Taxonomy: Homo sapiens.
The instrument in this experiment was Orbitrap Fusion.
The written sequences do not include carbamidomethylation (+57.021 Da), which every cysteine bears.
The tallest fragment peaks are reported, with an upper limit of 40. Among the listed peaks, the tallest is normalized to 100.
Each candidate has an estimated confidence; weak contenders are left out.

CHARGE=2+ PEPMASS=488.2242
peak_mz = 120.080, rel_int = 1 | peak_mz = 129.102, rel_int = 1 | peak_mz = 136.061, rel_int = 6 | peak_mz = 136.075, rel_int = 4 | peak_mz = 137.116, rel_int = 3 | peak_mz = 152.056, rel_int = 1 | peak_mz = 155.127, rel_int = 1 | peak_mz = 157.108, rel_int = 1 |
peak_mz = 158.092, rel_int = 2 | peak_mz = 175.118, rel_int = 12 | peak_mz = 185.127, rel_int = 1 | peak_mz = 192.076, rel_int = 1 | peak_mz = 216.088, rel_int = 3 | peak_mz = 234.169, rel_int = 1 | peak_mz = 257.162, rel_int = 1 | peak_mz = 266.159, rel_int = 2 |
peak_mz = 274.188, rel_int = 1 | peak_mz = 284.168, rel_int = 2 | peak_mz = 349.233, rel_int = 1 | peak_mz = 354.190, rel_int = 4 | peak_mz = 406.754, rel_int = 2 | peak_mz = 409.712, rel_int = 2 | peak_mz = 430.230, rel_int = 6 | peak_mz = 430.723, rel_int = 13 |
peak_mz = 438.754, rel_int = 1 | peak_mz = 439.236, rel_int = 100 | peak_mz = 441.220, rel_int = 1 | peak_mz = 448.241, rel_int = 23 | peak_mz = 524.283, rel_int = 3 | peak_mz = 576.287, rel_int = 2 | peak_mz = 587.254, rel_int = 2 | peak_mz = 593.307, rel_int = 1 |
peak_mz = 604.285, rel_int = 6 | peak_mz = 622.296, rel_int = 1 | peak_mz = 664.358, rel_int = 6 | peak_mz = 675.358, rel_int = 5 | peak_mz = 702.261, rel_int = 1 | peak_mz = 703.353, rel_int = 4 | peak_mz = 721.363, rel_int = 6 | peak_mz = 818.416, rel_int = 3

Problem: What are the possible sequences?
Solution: RGAS(+79.97)SYVR [98%]

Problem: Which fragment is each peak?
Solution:
imm Y 136.075
y1-H2O 157.108
y1-NH3 158.092
y1 175.118
a3 257.162
y2 274.188
b4-H3PO4 354.190
precursor-H3PO4^2+ 439.236
b5-H3PO4 441.220
y4 524.283
y5-H3PO4 593.307
b6-H3PO4 604.285
y6-H3PO4 664.358
b6 702.261
b7-H3PO4 703.353
y7-H3PO4 721.363